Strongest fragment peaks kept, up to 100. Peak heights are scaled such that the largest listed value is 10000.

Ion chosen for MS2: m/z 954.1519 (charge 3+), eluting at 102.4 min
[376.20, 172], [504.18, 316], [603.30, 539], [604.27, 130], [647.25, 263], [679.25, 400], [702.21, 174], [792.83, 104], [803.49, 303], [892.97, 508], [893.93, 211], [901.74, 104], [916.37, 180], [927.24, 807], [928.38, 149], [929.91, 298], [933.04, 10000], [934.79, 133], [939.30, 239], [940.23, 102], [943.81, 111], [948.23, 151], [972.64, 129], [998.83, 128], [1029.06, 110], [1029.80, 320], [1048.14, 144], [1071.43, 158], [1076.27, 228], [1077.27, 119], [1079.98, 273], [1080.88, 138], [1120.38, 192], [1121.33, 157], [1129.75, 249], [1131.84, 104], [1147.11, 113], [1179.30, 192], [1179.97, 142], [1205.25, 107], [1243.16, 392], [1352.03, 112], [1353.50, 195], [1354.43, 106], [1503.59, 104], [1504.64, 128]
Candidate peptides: {"(+229.16)-M(+15.99)GFC(+57.02)TDREDINSLC(+57.02)LTVVQK(+229.16)": 0.90}
Modified residues: a TMT 6/10/11-plex tag on the N-terminus, oxidation on M1, carbamidomethylation on C4, carbamidomethylation on C14 and a TMT 6/10/11-plex tag on K20 | Monoisotopic mass: 2859.4335 Da | Backbone bonds with an ion: 6 of 19 | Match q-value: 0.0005 | Protein's organism: Mus musculus | Neutral mass: 2859.434 Da | Stretches of unproven order: M1-D9, I10-L13, C14-L15, Q19-K20
Assignments: 504.18: y2, 603.30: y3, 604.27: y3 isotope, 679.25: b9++, 803.49: y5, 892.97: b13++, 939.30: b6-H2O, 940.23: b6-H2O isotope, 1029.80: b15++, 1076.27: y7, 1077.27: y7 isotope, 1079.98: b16++, 1129.75: b17++

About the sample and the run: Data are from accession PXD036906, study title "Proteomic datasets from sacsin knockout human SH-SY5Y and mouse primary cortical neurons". This sample is of Mus musculus origin. Digestion: trypsin. Precursor fragmentation: CID. Low-resolution MS/MS; allow 0.5 m/z on fragment masses.